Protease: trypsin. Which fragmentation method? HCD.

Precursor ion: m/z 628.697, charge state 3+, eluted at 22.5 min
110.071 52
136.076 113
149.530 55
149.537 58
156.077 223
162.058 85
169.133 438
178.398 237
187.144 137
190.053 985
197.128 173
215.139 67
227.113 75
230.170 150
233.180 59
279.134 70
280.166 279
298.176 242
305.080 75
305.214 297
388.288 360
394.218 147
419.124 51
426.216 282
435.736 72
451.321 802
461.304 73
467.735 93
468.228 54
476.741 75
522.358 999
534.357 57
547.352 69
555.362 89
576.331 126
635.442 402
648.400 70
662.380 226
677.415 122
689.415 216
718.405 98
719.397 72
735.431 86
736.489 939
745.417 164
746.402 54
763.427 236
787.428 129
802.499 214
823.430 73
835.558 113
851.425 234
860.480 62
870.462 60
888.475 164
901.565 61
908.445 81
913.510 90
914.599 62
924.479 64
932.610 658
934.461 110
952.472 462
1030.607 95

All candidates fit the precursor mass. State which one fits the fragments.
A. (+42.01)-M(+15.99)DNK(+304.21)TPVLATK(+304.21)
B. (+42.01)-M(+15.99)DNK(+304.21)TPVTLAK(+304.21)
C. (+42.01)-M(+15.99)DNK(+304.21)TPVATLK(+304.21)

The answer is B, (+42.01)-M(+15.99)DNK(+304.21)TPVTLAK(+304.21).

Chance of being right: 99%
Peak identities:
| m/z | ion |
|---|---|
| 451.321 | y1 |
| 522.358 | y2 |
| 635.442 | y3 |
| 736.489 | y4 |
| 835.558 | y5 |
| 932.610 | y6 |
| 190.053 | b1 |
| 305.080 | b2 |
| 419.124 | b3 |
| 851.425 | b4 |
| 426.216 | b4^2+ |
| 952.472 | b5 |
| 476.741 | b5^2+ |
| 914.599 | y6-H2O |
| 787.428 | b4-CH4SO |
| 888.475 | b5-CH4SO |
| 934.461 | b5-H2O |
| 467.735 | b5-H2O^2+ |
| 468.228 | b5-NH3^2+ |
| 162.058 | a1 |
| 823.430 | a4 |
| 924.479 | a5 |
| 169.133 | internal-PV-CO |
| 187.144 | internal-TL-CO |
| 197.128 | internal-PV |
| 215.139 | internal-TL |
| 280.166 | internal-TPV-H2O |
| 298.176 | internal-TPV |
| 534.357 | internal-K(+304.21)T |
| 547.352 | internal-NK(+304.21) |
| 648.400 | internal-NK(+304.21)T |
| 662.380 | internal-DNK(+304.21) |
| 763.427 | internal-DNK(+304.21)T |
| 305.214 | whole tag |